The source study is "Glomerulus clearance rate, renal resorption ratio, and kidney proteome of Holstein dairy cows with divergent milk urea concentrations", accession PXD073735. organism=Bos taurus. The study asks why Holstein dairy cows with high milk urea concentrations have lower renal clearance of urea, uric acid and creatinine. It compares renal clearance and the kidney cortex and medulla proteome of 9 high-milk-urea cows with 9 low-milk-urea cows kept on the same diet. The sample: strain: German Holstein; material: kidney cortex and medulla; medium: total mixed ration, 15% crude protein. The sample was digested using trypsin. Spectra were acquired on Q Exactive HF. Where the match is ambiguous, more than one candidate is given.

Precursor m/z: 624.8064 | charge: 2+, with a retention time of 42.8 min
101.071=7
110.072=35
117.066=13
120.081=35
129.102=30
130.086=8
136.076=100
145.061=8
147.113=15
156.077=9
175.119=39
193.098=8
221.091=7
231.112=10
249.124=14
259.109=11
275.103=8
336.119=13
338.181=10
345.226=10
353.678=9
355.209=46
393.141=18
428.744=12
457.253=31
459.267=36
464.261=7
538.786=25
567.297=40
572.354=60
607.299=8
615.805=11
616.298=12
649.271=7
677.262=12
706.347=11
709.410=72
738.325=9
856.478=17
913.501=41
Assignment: DGYGFHLNAVR - 99%
Mods: none | Molecular formula: C56H81N17O16 | Theoretical neutral mass: 1247.6047 Da | Share of listed intensity explained: 79% | Bonds covered: 9 of 10 | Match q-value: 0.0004 | Organism: Bos taurus | Observed mass: 1247.598 Da
Annotated peaks: {"imm. H": 110.072, "imm. F": 120.081, "imm. Y": 136.076, "a(2)": 145.061, "y(1)": 175.119, "int(GY-CO)": 193.098, "int(GY)": 221.091, "b(3)": 336.119, "y(3)": 345.226, "y(6)++": 355.209, "b(4)": 393.141, "y(7)++": 428.744, "y(8)++": 457.253, "y(4)": 459.267, "y(9)++": 538.786, "y(10)++": 567.297, "y(5)": 572.354, "p-H2O++": 615.805, "p-NH3++": 616.298, "a(6)": 649.271, "b(6)": 677.262, "y(6)": 709.410, "y(7)": 856.478, "y(8)": 913.501}